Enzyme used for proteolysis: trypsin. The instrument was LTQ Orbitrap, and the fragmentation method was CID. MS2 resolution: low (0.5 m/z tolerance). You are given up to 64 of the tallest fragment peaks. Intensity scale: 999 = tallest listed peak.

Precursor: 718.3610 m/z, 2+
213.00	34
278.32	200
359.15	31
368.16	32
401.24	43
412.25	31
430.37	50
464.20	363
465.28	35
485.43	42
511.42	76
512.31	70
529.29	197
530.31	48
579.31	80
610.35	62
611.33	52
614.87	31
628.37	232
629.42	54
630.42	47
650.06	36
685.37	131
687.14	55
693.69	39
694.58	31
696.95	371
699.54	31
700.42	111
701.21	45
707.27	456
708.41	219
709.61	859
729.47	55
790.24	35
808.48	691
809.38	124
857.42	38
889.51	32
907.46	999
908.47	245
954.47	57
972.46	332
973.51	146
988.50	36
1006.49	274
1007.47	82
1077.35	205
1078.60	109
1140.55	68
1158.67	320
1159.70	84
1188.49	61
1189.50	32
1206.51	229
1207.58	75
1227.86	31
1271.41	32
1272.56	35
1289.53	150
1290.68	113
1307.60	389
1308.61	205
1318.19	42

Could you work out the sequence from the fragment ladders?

Precursor neutral mass is 1434.707 Da (m/z 718.3610, charge state 2+).

Take water plus a proton (19.018) as the start and read the y series from the C-terminus:
y2 278.32: +259.30 = tentatively C(+57.02) + V, or K/Q + M, order unknown
y? 464.20: +185.88 = tentatively W, or A + D, or E + G, or S + V, order unknown
y? 579.31: +115.11 = D
y? 707.27: +127.96 = tentatively K/Q, or A + G, order unknown
y? 808.48: +101.21 = T
y? 907.46: +98.98 = V
y? 1006.49: +99.03 = V
y? 1077.35: +70.86 = A
y? 1206.51: +129.16 = E
y? 1307.60: +101.09 = T
The whole peptide (MH+) lies 128.11 above the last y ion, matching K/Q

b-ion series, N-terminus onward, starting at 1.007 (a proton):
b? 359.15: +358.14 = an open gap
b? 430.37: +71.22 = A
b? 529.29: +98.92 = V
b? 628.37: +99.08 = V
b? 729.47: +101.10 = T
b? 857.42: +127.95 = tentatively K/Q, or A + G, order unknown
b? 972.46: +115.04 = D
b? 1158.67: +186.21 = tentatively W, or A + D, or E + G, or S + V, order unknown
b? 1289.53: +130.86 = M
Final b -> MH+ less water: 128.17 = K/Q

What the steps support is (K/Q)TEAVVT[127.95]D[186.21]M(K/Q); they leave the rest open.

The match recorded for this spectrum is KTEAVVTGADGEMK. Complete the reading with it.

Gap 127.95 -> GA (128.059)
Gap 186.21 -> GE (186.064)
Its calculated mass is 1434.702 Da, and the precursor gives 1434.707.

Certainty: 0.99
Annotation:
| m/z | ion |
|---|---|
| 278.32 | y2 |
| 464.20 | y4 |
| 579.31 | y5 |
| 707.27 | y7 |
| 808.48 | y8 |
| 907.46 | y9 |
| 1006.49 | y10 |
| 1077.35 | y11 |
| 1206.51 | y12 |
| 1307.60 | y13 |
| 359.15 | b3 |
| 430.37 | b4 |
| 529.29 | b5 |
| 628.37 | b6 |
| 729.47 | b7 |
| 857.42 | b9 |
| 972.46 | b10 |
| 1158.67 | b12 |
| 1289.53 | b13 |
| 790.24 | y8-H2O |
| 889.51 | y9-H2O |
| 988.50 | y10-H2O |
| 1188.49 | y12-H2O |
| 213.00 | b2-NH3 |
| 412.25 | b4-H2O |
| 511.42 | b5-H2O |
| 610.35 | b6-H2O |
| 954.47 | b10-H2O |
| 1140.55 | b12-H2O |
| 1272.56 | b13-NH3 |
| 709.61 | parent-H2O++ |
| 465.28 | y4 isotope |
| 530.31 | b5 isotope |
| 629.42 | b6 isotope |
| 708.41 | y7 isotope |
| 809.38 | y8 isotope |
| 908.47 | y9 isotope |
| 973.51 | b10 isotope |
| 1007.47 | y10 isotope |
| 1159.70 | b12 isotope |
| 1207.58 | y12 isotope |
| 1290.68 | b13 isotope |
| 1308.61 | y13 isotope |